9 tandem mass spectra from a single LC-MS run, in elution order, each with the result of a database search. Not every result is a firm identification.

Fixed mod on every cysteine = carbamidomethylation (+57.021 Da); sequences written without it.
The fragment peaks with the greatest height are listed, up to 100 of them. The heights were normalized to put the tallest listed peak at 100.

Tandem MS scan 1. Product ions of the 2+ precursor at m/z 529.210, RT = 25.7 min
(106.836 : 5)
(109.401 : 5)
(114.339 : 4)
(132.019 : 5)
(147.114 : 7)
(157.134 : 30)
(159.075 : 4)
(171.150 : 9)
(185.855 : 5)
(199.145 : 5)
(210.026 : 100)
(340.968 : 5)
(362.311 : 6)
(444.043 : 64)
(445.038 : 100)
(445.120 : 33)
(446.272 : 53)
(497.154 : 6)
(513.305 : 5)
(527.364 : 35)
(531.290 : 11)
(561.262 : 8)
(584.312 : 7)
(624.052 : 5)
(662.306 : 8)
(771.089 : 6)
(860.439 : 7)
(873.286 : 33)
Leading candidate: unidentified

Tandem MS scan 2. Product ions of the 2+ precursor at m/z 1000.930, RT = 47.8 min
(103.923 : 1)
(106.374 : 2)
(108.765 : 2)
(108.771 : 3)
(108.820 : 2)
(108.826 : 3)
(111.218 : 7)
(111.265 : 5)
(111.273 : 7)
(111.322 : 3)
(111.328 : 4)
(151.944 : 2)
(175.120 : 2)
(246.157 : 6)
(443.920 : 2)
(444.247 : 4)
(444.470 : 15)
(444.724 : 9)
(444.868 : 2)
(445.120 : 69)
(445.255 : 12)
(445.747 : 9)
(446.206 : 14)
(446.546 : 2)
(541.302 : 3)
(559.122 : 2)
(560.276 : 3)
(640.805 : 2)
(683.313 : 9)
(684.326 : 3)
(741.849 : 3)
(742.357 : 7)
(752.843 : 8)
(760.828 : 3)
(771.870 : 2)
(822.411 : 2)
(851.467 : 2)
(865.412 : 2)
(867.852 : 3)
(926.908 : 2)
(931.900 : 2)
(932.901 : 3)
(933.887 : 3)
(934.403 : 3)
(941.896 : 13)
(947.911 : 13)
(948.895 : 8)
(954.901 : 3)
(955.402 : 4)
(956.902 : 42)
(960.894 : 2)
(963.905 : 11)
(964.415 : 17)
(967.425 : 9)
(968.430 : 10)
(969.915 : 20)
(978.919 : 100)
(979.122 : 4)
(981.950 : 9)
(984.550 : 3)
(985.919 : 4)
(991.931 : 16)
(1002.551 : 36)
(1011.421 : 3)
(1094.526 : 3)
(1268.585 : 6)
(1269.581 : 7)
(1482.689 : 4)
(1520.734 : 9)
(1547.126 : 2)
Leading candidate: unassigned

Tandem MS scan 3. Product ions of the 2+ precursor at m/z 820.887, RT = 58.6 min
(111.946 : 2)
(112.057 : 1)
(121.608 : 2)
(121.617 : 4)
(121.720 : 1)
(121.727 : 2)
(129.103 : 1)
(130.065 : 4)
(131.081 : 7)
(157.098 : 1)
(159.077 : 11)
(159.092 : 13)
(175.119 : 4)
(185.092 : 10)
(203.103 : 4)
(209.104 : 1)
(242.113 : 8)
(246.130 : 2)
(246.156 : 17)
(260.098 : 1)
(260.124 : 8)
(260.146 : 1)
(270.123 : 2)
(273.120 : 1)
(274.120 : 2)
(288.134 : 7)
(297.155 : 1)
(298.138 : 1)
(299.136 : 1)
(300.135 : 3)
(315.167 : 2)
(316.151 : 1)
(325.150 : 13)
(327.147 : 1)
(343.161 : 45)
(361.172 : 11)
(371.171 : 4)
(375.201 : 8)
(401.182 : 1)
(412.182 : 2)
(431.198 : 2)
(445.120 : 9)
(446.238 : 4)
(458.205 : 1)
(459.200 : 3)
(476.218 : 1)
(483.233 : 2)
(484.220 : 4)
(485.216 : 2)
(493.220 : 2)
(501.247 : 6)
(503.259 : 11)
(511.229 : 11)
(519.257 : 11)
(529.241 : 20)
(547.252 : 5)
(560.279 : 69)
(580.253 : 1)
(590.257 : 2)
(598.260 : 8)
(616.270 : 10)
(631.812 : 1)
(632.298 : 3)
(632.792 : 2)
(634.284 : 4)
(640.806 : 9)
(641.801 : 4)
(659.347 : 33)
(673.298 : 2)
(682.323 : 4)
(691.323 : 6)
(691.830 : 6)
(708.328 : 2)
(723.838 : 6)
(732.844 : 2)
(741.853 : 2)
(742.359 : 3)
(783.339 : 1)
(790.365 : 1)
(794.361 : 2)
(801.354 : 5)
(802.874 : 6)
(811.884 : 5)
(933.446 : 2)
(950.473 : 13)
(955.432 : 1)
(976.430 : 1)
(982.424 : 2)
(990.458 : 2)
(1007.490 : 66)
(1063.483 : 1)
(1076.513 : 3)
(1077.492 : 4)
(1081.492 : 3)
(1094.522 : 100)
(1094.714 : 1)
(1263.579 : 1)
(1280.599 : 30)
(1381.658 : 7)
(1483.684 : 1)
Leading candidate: none found

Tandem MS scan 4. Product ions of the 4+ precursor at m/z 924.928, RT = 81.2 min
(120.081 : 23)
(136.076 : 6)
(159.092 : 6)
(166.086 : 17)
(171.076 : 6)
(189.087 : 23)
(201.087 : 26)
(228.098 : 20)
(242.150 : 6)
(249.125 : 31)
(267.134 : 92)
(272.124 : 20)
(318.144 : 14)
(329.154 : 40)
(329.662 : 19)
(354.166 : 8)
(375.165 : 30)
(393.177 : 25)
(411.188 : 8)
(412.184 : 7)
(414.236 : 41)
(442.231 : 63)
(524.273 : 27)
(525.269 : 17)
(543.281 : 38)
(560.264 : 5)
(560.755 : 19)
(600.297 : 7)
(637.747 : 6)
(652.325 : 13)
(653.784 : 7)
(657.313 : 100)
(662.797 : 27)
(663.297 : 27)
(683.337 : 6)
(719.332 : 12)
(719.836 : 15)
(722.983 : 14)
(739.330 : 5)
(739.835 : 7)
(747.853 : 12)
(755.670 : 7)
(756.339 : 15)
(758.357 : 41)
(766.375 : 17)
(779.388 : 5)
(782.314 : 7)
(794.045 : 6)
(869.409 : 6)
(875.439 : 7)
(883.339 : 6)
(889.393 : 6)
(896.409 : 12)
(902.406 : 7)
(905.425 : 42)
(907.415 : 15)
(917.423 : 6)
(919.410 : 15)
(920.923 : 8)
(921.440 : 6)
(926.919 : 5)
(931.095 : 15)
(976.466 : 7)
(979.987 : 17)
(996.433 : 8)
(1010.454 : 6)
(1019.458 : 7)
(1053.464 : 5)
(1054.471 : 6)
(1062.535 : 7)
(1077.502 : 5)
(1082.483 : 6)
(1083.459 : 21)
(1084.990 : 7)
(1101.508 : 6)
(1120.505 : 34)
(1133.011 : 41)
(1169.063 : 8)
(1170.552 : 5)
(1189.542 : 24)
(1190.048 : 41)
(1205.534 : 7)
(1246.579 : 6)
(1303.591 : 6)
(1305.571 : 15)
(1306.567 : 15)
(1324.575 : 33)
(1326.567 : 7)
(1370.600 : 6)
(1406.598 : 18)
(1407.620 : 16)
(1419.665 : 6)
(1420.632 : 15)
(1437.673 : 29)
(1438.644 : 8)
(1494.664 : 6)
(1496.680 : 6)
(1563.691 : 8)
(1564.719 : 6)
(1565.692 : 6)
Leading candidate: no confident match

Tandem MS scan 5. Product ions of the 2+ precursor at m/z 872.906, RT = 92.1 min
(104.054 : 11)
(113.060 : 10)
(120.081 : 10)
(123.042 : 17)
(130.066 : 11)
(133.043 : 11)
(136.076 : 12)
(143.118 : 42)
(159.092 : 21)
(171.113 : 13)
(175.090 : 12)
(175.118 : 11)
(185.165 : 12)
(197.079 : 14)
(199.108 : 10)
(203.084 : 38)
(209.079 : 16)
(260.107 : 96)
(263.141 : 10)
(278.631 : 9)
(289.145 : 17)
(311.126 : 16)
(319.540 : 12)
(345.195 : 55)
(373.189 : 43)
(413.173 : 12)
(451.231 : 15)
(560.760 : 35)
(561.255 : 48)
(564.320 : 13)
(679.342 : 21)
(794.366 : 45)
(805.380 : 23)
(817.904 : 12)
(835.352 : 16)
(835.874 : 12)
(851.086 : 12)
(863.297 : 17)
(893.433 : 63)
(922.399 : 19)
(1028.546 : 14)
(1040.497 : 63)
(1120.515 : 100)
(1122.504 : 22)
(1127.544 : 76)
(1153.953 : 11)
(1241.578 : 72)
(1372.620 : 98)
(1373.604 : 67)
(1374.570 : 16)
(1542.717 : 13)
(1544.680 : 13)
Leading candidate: none found

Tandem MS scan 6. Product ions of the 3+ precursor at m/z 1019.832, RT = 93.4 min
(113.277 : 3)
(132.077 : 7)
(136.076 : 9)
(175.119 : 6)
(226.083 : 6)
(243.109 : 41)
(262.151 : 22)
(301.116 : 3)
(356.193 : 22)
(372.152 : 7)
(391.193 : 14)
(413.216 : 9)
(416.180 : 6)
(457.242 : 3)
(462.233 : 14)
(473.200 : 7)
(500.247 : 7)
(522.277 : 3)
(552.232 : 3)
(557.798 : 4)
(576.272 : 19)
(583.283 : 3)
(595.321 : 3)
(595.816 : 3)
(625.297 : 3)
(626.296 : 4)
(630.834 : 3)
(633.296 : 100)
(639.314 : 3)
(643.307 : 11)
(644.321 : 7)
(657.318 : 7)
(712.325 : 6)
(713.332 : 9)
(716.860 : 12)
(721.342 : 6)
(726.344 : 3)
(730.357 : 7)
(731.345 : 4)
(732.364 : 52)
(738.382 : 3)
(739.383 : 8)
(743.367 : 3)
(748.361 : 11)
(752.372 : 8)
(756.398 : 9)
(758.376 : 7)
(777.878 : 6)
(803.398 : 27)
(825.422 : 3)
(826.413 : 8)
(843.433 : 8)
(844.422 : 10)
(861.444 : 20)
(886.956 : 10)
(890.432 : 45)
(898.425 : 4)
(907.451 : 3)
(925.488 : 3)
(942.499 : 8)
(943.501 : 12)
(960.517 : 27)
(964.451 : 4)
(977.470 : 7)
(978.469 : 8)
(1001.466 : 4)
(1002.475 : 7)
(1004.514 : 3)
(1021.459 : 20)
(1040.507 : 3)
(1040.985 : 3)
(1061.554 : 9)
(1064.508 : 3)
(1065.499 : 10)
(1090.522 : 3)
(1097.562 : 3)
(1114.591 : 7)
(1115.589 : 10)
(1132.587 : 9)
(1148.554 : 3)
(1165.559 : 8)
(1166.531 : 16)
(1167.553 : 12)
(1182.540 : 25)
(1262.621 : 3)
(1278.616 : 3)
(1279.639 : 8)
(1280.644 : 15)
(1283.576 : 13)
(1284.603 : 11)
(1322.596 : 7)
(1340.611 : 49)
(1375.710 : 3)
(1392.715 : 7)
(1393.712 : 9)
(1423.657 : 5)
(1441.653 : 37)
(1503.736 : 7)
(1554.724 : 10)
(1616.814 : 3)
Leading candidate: none found

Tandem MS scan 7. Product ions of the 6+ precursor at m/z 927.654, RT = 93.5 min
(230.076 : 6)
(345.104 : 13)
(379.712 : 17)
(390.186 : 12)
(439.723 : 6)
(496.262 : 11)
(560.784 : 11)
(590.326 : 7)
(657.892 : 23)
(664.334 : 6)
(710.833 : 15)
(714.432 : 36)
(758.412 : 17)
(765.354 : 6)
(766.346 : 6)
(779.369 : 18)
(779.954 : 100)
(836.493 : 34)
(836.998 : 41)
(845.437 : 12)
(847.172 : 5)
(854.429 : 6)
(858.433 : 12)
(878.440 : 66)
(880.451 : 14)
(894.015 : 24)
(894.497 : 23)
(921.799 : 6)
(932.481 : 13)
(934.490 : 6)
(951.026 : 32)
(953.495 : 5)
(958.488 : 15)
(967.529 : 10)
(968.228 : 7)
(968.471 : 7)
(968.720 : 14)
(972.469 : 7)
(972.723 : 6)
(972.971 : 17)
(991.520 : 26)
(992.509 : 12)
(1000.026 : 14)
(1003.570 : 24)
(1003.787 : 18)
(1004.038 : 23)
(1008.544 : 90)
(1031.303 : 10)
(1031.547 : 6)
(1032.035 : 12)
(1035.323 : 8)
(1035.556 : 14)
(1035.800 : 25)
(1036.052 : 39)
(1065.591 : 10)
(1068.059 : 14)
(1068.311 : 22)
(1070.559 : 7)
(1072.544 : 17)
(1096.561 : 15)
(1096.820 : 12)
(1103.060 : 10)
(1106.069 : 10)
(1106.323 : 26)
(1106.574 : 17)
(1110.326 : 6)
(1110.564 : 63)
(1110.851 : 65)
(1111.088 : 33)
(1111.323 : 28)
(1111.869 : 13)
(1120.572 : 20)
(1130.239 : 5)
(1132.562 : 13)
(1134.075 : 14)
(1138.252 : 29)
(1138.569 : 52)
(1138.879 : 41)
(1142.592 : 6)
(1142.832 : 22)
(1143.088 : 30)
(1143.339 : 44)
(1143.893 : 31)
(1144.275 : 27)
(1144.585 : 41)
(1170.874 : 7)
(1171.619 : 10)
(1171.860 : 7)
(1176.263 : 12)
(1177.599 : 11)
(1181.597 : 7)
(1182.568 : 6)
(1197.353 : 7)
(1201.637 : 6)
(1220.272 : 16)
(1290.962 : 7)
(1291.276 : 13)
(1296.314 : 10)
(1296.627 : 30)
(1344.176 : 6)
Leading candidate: no peptide assigned

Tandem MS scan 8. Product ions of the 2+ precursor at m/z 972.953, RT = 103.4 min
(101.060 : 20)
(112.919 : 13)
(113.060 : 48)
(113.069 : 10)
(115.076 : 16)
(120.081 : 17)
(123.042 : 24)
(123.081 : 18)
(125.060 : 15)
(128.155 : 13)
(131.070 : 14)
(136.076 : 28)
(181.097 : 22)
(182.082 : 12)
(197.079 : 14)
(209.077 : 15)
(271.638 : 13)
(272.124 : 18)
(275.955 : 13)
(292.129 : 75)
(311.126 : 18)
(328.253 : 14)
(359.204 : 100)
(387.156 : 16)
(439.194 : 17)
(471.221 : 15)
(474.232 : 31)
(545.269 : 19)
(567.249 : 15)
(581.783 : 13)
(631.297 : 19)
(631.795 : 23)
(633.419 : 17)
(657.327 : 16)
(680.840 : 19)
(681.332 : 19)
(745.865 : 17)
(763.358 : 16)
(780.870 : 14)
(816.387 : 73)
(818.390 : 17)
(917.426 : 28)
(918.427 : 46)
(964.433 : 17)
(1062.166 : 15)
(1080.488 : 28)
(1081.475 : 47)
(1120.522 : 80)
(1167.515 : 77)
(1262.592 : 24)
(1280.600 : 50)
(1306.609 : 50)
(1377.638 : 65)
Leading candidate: no peptide assigned

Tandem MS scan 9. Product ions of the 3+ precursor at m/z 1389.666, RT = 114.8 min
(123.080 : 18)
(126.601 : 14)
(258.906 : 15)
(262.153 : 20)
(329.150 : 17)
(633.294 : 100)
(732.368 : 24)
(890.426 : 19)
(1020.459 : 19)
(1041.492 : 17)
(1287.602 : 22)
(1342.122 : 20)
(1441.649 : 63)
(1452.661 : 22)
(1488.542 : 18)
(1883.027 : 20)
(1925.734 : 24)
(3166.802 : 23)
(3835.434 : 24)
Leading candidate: unassigned

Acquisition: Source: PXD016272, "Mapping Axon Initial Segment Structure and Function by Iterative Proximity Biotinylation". Sample source (organism): Rattus norvegicus. Sample details: strain: Sprague-Dawley; material: primary hippocampal neurons; extract: streptavidin pull-down of biotinylated proteins. Cleavage enzyme: trypsin. Tandem mass spectra were obtained by HCD.